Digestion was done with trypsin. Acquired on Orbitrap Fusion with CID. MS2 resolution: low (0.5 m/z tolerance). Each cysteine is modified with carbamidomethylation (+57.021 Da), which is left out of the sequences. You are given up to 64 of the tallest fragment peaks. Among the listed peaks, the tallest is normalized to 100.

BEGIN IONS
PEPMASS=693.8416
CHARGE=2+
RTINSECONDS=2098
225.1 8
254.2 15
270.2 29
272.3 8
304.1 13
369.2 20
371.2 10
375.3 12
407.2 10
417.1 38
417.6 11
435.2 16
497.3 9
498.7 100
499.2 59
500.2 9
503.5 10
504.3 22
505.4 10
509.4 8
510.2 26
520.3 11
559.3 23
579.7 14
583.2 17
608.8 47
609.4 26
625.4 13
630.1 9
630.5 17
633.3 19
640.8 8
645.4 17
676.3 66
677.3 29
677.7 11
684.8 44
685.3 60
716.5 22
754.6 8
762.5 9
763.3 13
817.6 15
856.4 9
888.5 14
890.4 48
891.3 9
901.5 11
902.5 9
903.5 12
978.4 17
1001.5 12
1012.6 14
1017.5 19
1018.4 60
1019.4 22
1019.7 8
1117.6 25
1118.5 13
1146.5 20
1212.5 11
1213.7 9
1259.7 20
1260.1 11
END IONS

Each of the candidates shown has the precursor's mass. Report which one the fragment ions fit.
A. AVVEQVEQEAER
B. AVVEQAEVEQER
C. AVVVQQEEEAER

Choose C, AVVVQQEEEAER. The counts of b and y ions that match are 9 for A, 6 for B and 18 for C.

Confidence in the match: 99%
Labelled peaks: 304.1 is y2, 375.3 is y3, 504.3 is y4, 633.3 is y5, 762.5 is y6, 890.4 is y7, 1018.4 is y8, 1117.6 is y9, 559.3 is y9^2+, 608.8 is y10^2+, 270.2 is b3, 369.2 is b4, 497.3 is b5, 625.4 is b6, 1012.6 is b9, 1212.5 is b11, 1001.5 is y8-NH3, 684.8 is p-H2O^2+, 505.4 is y4 M+1, 891.3 is y7 M+1, 1019.4 is y8 M+1, 1118.5 is y9 M+1, 1213.7 is b11 M+1